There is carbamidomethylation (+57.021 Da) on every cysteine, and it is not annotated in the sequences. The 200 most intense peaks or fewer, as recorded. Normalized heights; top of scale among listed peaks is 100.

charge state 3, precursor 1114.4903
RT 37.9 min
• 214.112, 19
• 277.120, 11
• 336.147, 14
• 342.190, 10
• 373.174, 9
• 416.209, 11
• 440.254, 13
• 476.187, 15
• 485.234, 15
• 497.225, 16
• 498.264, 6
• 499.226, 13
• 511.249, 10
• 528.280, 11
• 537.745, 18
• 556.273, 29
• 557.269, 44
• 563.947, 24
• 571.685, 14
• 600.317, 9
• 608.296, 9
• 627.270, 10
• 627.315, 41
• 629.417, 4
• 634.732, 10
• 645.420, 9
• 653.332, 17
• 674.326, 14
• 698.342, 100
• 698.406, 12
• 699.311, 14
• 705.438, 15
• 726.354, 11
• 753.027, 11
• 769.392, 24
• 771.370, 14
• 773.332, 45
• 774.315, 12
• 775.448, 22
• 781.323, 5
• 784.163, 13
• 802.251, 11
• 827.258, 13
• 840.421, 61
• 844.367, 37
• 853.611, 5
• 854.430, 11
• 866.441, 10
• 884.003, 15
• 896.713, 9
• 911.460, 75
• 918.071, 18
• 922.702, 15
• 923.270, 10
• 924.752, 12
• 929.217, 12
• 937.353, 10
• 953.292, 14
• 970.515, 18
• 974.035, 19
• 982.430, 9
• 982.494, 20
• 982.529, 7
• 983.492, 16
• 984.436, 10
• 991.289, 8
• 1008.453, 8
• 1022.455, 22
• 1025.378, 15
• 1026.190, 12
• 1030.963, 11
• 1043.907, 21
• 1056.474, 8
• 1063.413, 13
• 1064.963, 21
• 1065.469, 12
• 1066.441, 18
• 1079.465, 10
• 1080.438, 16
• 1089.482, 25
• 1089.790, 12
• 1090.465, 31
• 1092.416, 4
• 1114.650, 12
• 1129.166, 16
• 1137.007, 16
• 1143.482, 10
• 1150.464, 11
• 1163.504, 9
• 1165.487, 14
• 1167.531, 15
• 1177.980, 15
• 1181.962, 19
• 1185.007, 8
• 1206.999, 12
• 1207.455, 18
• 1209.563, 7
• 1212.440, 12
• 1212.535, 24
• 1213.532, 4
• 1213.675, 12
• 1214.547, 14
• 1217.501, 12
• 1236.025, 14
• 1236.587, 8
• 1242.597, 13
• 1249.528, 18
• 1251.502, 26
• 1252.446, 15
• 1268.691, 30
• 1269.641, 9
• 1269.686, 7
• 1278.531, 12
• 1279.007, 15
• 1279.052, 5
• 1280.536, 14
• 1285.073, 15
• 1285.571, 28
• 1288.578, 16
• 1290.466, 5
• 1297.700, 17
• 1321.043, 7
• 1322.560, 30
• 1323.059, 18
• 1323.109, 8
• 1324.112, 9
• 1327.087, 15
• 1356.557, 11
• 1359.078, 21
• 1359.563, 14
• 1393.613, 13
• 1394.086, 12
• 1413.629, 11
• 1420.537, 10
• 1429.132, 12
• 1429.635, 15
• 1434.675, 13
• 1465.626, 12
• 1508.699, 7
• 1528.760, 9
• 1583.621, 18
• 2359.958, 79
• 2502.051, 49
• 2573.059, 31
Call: AAAAEAAAAAAAAPAVEEAPAEEAPAAEAPAEEASEG with a calcium ion in place of two protons (+37.947 Da) (unlocalised)
Estimated confidence: 40%
Runners-up: -
Neutral mass: 3340.449 Da
Assignments: [(485.23, "b_6"), (528.28, "a_7"), (556.27, "b_7"), (627.32, "b_8"), (698.34, "b_9"), (769.39, "b_10"), (840.42, "b_11"), (911.46, "b_12"), (982.49, "b_13"), (983.49, "b_13 M+1"), (2359.96, "y_24"), (2502.05, "y_26"), (2573.06, "y_27")]

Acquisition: The sample was obtained from Caulobacter vibrioides NA1000. Proteins were cut into peptides with trypsin. Spectra were acquired on timsTOF Pro.